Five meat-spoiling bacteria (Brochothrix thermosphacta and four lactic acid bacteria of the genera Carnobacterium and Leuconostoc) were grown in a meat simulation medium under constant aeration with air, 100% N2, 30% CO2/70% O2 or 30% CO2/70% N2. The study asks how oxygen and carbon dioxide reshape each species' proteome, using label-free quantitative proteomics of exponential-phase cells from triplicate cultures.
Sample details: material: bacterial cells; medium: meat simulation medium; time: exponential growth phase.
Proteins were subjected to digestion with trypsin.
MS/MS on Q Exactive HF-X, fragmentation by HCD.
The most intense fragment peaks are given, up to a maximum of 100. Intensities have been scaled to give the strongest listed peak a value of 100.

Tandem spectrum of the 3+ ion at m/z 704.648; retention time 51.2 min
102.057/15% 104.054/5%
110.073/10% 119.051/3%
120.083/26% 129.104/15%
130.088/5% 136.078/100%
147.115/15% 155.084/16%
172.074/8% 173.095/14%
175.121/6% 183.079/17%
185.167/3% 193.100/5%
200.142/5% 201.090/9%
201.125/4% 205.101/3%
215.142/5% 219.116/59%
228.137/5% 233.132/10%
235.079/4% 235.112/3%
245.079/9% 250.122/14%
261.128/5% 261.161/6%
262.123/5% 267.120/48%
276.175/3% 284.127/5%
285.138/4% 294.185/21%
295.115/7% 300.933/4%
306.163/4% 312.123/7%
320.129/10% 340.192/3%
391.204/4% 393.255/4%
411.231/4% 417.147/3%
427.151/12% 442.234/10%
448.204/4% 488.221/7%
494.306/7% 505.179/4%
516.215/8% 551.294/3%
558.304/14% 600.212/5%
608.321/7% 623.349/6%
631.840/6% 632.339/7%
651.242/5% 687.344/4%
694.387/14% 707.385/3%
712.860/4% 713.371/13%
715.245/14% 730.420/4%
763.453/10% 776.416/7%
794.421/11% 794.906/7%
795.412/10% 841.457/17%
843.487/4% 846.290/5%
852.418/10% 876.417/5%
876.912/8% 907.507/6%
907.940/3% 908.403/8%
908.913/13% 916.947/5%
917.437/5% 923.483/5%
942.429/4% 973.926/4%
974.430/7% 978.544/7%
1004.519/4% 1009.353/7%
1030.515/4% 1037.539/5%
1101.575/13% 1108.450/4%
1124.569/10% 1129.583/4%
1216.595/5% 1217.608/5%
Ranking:
- YMDEM[+15.9949]HADPYFAETVFK selected as M+2, 98%
PTMs: oxidation on M5 | Formula: C96H132N20O30S2 | Calculated mass: 2108.8860 Da | Share of listed intensity explained: 45% | Neutral mass: 2110.922 Da (M+2 peak)
Identified fragments: 102.057 [E immonium]; 104.054 [M immonium]; 110.073 [H immonium]; 120.083 [F immonium]; 129.104 [y1-H2O+]; 130.088 [y1-NH3+]; 136.078 [Y immonium]; 147.115 [y1+]; 267.120 [a2+]; 276.175 [y2-H2O+]; 284.127 [int(ADP)]; 294.185 [y2+]; 295.115 [b2+]; 393.255 [y3+]; 494.306 [y4+]; 505.179 [b8++]; 551.294 [y9++]; 623.349 [y5+]; 694.387 [y6+]; 712.860 [y12++]; 841.457 [y7+]; 876.417 [y15-CH4SO++]; 876.912 [y15-CH4SO++ isotope]; 908.403 [y15++]; 908.913 [y15++ isotope]; 973.926 [y16++]; 974.430 [y16++ isotope]; 1004.519 [y8+]; 1009.353 [b8+]; 1101.575 [y9+]; 1216.595 [y10+]; 1217.608 [y10+ isotope]